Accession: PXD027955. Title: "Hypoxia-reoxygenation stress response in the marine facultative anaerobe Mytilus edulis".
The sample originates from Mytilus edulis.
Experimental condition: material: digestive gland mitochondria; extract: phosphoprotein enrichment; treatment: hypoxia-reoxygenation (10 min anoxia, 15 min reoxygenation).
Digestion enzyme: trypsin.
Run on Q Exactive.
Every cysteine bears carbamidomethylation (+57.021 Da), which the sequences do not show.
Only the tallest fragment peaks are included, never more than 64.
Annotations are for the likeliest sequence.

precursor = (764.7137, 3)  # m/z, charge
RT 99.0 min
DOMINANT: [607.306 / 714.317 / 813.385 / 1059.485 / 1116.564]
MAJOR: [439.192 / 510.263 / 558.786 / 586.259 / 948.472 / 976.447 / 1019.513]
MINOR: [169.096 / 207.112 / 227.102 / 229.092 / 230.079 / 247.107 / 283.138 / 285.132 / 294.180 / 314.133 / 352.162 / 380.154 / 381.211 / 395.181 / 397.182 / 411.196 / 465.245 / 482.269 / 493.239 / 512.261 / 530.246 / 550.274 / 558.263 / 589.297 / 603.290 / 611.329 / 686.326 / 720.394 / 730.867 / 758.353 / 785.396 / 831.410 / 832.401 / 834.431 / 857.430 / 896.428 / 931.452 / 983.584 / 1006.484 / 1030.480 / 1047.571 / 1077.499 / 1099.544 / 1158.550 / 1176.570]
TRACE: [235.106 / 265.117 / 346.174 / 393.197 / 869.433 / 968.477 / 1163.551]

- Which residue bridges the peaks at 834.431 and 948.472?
  A residue mass of 114.043, that of asparagine (N), matches the observed gap of 114.041.

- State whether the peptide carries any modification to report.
  Modifications to report: none.

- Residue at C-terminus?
  Lysine, written K.

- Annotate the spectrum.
  y2 +FK (294.180) | y3 +S (381.211) | y5 +PE (607.306) | y6 +L (720.394) | y7 +N (834.431) | y8 +N (948.472) | y9 +A (1019.513) | y10 +P (1116.564) | y10^2 (558.786) | b4 (439.192) | b5 +F (586.259) | b6 +Q (714.317) | b7 +V (813.385) | b8 +Y (976.447) | b9 +T (1077.499) | b10 +V (1176.570) | y5-H2O (589.297) | y8-NH3 (931.452) | y10-NH3 (1099.544) | y10-NH3^2 (550.274) | b9-H2O (1059.485) | b9-H2O^2 (530.246) | b10-H2O (1158.550) | a4 (411.196) | a5 (558.263) | a6 (686.326) | a7 (785.396) | internal PA (169.096) | internal SF-CO (207.112) | internal PE (227.102) | internal NN (229.092) | internal SF (235.106) | internal YT-H2O (247.107) | internal YT (265.117) | internal PAN (283.138) | internal HF (285.132) | internal PES (314.133) | internal DVH (352.162) | internal PANN (397.182) | internal PANNL (510.263) | internal VHFQ (512.261)

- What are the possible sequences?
  SDVHFQVYTVPANNLPESFK
P(correct): 0.99